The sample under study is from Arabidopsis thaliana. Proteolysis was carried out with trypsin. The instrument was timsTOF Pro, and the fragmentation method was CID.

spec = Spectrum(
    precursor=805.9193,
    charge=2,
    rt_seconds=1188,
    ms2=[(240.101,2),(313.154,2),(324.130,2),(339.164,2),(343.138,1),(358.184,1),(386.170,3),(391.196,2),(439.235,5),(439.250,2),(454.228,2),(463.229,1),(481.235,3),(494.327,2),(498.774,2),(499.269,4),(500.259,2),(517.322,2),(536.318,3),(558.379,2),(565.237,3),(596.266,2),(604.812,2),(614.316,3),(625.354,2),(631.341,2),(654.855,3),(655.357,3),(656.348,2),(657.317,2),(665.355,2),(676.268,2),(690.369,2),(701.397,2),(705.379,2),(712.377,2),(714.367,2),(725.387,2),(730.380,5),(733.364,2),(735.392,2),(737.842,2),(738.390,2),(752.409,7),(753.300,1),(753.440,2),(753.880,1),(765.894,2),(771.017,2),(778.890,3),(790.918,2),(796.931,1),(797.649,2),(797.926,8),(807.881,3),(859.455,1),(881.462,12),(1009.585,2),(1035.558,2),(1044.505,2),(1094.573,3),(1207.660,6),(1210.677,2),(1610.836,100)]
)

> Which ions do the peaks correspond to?
386.170 b5-H2O | 439.235 y3 | 654.855 y11(2+) | 655.357 y11(2+) iso1 | 690.369 y12(2+) | 712.377 b8-H2O | 730.380 b8 | 735.392 y6-NH3 | 752.409 y6 | 753.880 y14-NH3(2+) | 881.462 y7 | 1044.505 b11 | 1094.573 y9 | 1207.660 y10 | 1610.836 p

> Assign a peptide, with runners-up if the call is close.
SSGATLNVEQGKTYR
Est. probability: 0.90

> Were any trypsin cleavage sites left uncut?
After K12; 1 in total.

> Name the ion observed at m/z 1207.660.
The ion y10 gives the peak at m/z 1207.660; it corresponds to the last 10 residues (LNVEQGKTYR), charge 1+.